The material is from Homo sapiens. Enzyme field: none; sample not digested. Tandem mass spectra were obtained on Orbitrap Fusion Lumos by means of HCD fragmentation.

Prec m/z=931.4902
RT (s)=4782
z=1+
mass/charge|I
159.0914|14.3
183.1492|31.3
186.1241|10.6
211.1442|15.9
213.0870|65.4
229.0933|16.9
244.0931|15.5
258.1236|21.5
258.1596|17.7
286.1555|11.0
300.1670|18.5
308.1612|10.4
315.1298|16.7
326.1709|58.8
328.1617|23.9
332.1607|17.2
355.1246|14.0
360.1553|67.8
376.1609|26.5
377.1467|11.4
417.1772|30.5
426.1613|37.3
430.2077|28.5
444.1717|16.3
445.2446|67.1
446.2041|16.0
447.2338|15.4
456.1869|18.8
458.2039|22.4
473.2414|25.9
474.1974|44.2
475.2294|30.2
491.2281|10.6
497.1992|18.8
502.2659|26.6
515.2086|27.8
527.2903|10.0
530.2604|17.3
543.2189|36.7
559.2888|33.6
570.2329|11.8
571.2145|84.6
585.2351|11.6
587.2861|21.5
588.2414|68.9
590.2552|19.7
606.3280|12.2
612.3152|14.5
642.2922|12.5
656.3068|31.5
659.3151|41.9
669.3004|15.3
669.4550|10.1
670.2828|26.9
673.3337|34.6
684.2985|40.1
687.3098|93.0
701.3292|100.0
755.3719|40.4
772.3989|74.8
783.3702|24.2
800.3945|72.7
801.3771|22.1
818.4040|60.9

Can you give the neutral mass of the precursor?
Take the m/z, subtract 1.00728, multiply what remains by 1, and you get 930.483 Da.

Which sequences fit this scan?
* PDFGGNVLL (90%)

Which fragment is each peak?
213.0870 (b2), 360.1553 (b3), 417.1772 (b4), 474.1974 (b5), 588.2414 (b6), 687.3098 (b7), 800.3945 (b8), 456.1869 (b5-H2O), 570.2329 (b6-H2O), 571.2145 (b6-NH3), 669.3004 (b7-H2O), 670.2828 (b7-NH3), 783.3702 (b8-NH3), 332.1607 (a3), 446.2041 (a5), 659.3151 (a7), 772.3989 (a8), 229.0933 (internal GGN), 328.1617 (internal GGNV), 376.1609 (internal FGGN), 377.1467 (internal DFGG)

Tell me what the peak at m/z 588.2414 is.
At m/z 588.2414 the ion is b6, which denotes the first 6 residues (PDFGGN), charge 1+.